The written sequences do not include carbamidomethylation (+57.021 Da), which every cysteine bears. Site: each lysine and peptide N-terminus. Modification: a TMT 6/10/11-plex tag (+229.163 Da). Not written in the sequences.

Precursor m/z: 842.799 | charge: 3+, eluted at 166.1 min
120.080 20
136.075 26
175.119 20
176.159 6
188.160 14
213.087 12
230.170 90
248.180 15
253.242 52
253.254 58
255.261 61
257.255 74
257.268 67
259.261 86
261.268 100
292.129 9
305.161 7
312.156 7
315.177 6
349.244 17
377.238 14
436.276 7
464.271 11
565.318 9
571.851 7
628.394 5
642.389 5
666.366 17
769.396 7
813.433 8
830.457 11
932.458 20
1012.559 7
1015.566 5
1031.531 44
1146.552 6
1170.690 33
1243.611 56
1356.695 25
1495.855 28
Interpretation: FSTTFKLPDVYGVYQFR
Probability: 0.99
Modified residues: only the fixed ones
Calculated monoisotopic mass: 2525.3724 Da
Intensity explained: 44%
Neutral mass: 2525.375 Da
Residues the ladder does not order: G12-F16
Peak labels:
120.08 → imm. F
136.08 → imm. Y
175.12 → y1
230.17 → tag ion
305.16 → y2-NH3
312.16 → internal-PDV
349.24 → a1
377.24 → b1
436.28 → a2
464.27 → b2
565.32 → b3
642.39 → b7^2+
666.37 → b4
769.40 → y6
813.43 → b5
932.46 → y7
1031.53 → y8
1146.55 → y9
1170.69 → b6
1243.61 → y10
1356.70 → y11
1495.86 → b9

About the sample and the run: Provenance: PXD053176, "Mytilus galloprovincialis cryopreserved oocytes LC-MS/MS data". The sample was obtained from Mytilus galloprovincialis. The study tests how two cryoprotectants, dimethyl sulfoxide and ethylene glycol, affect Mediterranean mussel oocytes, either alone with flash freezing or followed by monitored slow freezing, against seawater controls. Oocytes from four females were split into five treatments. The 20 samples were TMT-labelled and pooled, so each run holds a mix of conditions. Proteins were subjected to digestion with trypsin. Acquired on LTQ Orbitrap Elite.